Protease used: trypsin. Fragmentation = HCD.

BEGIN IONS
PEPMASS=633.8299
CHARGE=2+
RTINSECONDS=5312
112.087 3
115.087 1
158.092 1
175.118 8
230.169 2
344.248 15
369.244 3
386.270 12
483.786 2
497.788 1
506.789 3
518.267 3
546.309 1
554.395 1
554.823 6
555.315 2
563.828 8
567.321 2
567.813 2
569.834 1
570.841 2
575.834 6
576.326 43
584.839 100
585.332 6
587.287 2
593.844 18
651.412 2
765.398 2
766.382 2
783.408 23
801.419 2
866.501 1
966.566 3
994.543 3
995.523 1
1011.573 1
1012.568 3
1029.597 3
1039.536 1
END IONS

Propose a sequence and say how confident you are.
[TMT6plex]-RPVS[Phospho]ASGQR, probability 0.95

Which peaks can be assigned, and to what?
mz,ion
175.118,y1
518.267,y5
386.270,b1
158.092,y1-17
587.287,y6-98
783.408,y8-98
651.412,b4-98
866.501,b7-98
994.543,b8-98
497.788,b8-98(2+)
554.395,a3
584.839,parent-98(2+)
112.087,R-17 immonium
230.169,whole tag

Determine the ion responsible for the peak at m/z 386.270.
Identity of m/z 386.270: b1 - the first residue (R), charge 1+.

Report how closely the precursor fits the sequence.
Compared with the calculated m/z (633.8295), the error amounts to +0.6 ppm.

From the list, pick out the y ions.
y1 and y5.